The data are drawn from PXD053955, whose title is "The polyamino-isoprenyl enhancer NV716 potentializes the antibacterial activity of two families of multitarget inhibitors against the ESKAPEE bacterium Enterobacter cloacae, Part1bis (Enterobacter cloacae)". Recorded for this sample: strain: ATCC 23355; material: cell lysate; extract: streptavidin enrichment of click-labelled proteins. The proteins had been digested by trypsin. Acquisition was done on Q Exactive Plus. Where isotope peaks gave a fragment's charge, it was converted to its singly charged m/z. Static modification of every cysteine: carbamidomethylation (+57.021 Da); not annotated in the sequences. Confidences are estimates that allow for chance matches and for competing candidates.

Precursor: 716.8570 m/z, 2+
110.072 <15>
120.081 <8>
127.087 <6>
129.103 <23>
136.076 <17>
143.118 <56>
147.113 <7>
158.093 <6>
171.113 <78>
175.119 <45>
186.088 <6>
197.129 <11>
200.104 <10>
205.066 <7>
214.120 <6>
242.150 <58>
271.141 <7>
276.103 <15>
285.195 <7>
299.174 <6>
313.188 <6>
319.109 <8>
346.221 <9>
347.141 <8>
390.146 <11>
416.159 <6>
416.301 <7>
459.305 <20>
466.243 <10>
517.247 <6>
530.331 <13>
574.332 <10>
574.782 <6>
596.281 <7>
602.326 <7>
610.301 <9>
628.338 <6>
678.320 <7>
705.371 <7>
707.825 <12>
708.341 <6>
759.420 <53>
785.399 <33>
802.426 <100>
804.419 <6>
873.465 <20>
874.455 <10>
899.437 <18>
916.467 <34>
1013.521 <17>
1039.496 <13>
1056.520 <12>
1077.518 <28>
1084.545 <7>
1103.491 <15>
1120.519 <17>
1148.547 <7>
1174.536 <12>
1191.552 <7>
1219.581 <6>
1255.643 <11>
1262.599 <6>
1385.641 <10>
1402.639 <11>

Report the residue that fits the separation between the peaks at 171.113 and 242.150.
The gap comes to 71.037. The residue that fits is alanine (A), residue mass 71.037.

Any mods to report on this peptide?
Yes, this peptide has oxidation on M6 and carbamylation on K12.

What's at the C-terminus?
Arginine, symbol R.

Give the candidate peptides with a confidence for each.
AVAAGM[+15.9949]NPMDLK[+43.0058]R, 0.90

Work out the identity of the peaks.
a2 143.12 | y1-NH3 158.09 | b2 171.11 | y1 175.12 | internal-AAG 200.10 | internal-GM[+15.9949] 205.07 | b3 242.15 | internal-AGM[+15.9949] 276.10 | a4 285.20 | internal-VAAG 299.17 | b4 313.19 | internal-GM[+15.9949]N 319.11 | y2 346.22 | internal-AAGM[+15.9949] 347.14 | internal-AGM[+15.9949]N 390.15 | internal-GM[+15.9949]NP 416.16 | y3 459.31 | b6 517.25 | y4 574.33 | y10^2+ 596.28 | y5 705.37 | prec-NH3^2+ 708.34 | y6-NH3 785.40 | y6 802.43 | y7-NH3 899.44 | y7 916.47 | y9-NH3 1103.49 | y9 1120.52 | y10-NH3 1174.54 | y10 1191.55 | y11 1262.60

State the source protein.
Chaperonin GroEL (groL, A0A3R9B5F7), residues 106 to 118; the same sequence is also encoded elsewhere (other genes: 3).